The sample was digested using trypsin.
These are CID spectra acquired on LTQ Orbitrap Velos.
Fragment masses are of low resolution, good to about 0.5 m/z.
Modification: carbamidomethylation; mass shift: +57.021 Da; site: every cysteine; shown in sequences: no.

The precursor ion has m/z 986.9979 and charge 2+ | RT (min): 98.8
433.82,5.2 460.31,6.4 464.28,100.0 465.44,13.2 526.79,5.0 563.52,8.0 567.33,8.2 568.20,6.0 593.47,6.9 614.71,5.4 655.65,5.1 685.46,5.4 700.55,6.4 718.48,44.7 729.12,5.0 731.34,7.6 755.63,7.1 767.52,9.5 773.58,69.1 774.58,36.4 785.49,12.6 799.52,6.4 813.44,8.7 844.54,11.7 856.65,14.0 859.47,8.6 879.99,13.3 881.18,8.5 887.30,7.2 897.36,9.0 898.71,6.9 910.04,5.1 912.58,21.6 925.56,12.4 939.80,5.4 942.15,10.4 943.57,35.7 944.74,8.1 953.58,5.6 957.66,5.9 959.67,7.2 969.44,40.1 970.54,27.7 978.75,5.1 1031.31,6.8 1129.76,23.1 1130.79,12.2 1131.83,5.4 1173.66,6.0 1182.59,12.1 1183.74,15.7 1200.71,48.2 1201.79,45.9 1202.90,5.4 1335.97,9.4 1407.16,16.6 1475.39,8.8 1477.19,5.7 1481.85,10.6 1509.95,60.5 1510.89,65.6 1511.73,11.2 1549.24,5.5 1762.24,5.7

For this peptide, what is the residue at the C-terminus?
Lysine, i.e. K.

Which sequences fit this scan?
FDYAAFEWGIPLVPYGK - 0.99

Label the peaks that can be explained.
464.28: y4, 465.44: y4 isotope, 563.52: y5, 755.63: y7-H2O, 773.58: y7, 774.58: y7 isotope, 844.54: b7, 943.57: y9, 944.74: y9 isotope, 1129.76: y10, 1130.79: y10 isotope, 1182.59: b10-H2O, 1200.71: b10, 1201.79: b10 isotope, 1481.85: a13, 1509.95: b13, 1510.89: b13 isotope

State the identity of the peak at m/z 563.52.
The identity of the m/z 563.52 peak is y5: the last 5 residues (VPYGK), charge 1+.

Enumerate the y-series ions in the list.
y4, y5, y7, y9 and y10.

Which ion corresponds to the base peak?
m/z 464.28: y4, the last 4 residues (PYGK), charge 1+.

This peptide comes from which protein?
Outer membrane protein beta-barrel domain-containing protein (MXAN_2562, Q1D992), residues 149 to 165.